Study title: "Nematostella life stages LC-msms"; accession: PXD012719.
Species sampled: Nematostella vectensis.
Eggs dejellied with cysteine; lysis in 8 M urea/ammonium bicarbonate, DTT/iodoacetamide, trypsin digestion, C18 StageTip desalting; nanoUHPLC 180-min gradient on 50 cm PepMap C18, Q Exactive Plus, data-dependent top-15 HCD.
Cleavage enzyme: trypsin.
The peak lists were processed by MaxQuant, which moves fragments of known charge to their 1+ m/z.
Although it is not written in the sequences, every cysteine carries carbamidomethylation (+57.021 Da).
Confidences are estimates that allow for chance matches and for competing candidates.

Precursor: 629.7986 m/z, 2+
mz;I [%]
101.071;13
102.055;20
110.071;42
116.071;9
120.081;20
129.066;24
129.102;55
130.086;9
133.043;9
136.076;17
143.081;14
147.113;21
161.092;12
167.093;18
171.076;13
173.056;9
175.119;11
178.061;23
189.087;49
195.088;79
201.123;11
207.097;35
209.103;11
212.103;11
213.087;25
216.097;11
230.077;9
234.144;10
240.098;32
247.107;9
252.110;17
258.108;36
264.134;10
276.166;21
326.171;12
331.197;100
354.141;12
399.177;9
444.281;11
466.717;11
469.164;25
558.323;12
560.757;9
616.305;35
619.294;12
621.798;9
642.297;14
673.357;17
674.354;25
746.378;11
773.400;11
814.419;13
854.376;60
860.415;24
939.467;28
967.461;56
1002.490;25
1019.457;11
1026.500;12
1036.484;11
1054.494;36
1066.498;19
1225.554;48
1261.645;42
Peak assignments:
147.113,y1
234.144,y2
331.197,y3
444.281,y4
558.323,y5
673.357,y6
258.108,b2
129.102,y1-H2O
130.086,y1-NH3
240.098,b2-H2O
354.141,b3-H2O
469.164,b4-H2O
102.055,a1
101.071,immonium Q
Rank 1: EQNDVDNLPSK (99%)
PTMs: none; Theoretical neutral mass: 1257.5837 Da; Matched intensity: 26%; Cleavages seen: 7 of 10; Source protein: Uncharacterized protein (NEMVEDRAFT_v1g197490, A7RI76); Location: 334-344; Protein's organism: Nematostella vectensis; Precursor neutral mass: 1257.583 Da